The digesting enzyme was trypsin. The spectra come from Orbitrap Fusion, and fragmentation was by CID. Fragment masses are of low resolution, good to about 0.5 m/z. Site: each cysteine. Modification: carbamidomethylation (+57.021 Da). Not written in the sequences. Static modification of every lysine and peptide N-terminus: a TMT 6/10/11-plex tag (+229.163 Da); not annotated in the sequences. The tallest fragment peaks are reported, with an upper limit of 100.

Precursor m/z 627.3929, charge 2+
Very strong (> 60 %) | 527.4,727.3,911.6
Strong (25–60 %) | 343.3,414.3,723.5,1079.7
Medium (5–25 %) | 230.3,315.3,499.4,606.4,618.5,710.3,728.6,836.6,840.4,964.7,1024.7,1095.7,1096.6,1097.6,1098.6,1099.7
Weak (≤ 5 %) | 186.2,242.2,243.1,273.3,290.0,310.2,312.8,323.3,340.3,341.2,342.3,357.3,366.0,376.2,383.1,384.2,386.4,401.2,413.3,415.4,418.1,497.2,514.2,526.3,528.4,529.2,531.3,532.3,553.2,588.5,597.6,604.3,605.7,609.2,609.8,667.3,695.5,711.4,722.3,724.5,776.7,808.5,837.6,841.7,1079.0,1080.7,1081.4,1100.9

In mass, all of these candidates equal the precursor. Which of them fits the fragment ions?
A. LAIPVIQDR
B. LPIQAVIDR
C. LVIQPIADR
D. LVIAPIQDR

Answer: A
Match counts for b and y ions: 14 for A, 6 for B, 5 for C and 9 for D.

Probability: 99%
Interpreted peaks: 315.3 = a1, 343.3 = b1, 386.4 = a2, 401.2 = y3-NH3, 414.3 = b2, 415.4 = b2+i, 418.1 = y3, 499.4 = a3, 514.2 = y4-NH3, 527.4 = b3, 528.4 = b3+i, 531.3 = y4, 606.4 = b4-H2O, 618.5 = precursor-H2O²⁺, 695.5 = a5, 710.3 = y6-NH3, 711.4 = y6-NH3+i, 723.5 = b5, 724.5 = b5+i, 727.3 = y6, 836.6 = b6, 837.6 = b6+i, 840.4 = y7, 911.6 = y8, 964.7 = b7, 1079.7 = b8, 1080.7 = b8+i